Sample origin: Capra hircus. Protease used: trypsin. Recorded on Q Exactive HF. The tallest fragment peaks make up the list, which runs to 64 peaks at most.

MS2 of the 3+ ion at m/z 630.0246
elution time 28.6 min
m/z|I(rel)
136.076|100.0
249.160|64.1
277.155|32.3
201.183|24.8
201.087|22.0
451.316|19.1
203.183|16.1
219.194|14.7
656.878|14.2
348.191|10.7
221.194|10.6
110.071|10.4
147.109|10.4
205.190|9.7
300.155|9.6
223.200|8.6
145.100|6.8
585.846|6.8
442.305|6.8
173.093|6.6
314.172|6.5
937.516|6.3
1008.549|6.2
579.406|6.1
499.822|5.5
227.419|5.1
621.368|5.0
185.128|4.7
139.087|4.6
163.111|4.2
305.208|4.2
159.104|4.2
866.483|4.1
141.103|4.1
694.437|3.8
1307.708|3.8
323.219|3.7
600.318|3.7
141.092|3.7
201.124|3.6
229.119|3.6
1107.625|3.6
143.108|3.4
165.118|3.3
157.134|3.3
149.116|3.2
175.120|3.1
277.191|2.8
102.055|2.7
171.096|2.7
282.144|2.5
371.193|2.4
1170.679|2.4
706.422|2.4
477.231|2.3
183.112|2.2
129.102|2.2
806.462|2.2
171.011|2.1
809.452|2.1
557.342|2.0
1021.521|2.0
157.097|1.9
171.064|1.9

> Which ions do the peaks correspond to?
{"451.316": "y1 +K[iTRAQ8plex]", "442.305": "y2++ +K[iTRAQ8plex]", "499.822": "y3++ +D", "557.342": "y4++ +D", "1170.679": "y5 +G", "585.846": "y5++", "621.368": "y6++ +A", "656.878": "y7++ +A", "706.422": "y8++ +V", "806.462": "y10++ +AE", "277.155": "b2 +YL", "348.191": "b3 +A", "477.231": "b4 +E", "249.160": "a2", "157.134": "int LA-CO", "173.093": "int AE-CO", "185.128": "int LA", "201.087": "int AE", "201.124": "int EV-CO", "229.119": "int EV", "282.144": "int AEV-H2O", "300.155": "int AEV", "371.193": "int AEVA", "102.055": "immonium E", "136.076": "immonium Y", "305.208": "cleaved tag"}

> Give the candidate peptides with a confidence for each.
{"YLAEVAAGDDK[iTRAQ8plex]K[iTRAQ8plex]": "very high, 99%"}

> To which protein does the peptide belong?
14-3-3 domain-containing protein (A0A8C2R8W4), residues 128 to 139; it is shared, with other genes numbering 1.

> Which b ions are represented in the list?
b2, b3 and b4.

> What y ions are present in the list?
y1, y2, y3, y4, y5, y6, y7, y8 and y10.

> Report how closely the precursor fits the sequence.
Compared with the calculated m/z (630.0260), the error amounts to -2.3 ppm.